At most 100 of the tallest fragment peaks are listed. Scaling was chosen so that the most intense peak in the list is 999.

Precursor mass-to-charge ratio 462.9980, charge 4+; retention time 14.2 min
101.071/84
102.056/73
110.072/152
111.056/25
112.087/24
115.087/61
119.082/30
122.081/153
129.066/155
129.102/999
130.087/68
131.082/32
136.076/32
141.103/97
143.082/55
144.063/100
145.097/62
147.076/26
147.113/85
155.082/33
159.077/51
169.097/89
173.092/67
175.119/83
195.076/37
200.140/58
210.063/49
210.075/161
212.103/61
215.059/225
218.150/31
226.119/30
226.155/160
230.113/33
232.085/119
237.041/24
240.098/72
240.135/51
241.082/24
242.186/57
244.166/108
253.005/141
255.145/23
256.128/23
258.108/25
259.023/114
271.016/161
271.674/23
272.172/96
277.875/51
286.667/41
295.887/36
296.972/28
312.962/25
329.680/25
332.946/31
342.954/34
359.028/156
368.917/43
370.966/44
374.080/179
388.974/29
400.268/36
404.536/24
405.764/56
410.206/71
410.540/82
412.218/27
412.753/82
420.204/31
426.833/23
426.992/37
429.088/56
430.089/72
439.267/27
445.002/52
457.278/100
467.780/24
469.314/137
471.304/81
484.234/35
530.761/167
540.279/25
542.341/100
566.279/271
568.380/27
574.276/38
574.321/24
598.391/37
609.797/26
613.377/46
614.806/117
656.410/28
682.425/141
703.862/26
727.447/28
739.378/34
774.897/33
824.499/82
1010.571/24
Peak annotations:
ion	m/z
y1 +R	175.119
y2 +P	272.172
y3 +K	400.268
y4 +A	471.304
y5 +A	542.341
y5²⁺	271.674
y6 +A	613.377
y11	1010.571
y12²⁺ +H	574.321
y15²⁺ +SGD	703.862
y16²⁺ +A	739.378
y17²⁺ +A	774.897
b9²⁺	420.204
b11²⁺ +AG	484.234
y2-NH3	255.145
b13-H2O²⁺	574.276
b14-H2O²⁺	609.797
immonium H	110.072
immonium R-NH3	112.087
Best match: KTAAASGDHAGPTAAAAKPR (good, 90%)
Share of listed intensity explained: 12%; Backbone bonds with an ion: 12 of 19; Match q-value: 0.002; Residues the ladder does not order: K1-A3, S6-D8, A10-G11, P12-A14

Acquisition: Sample organism: Macrostomum lignano. The sample: strain: DV1. Proteins were cut into peptides with trypsin. The instrument was Q Exactive, and the fragmentation method was HCD.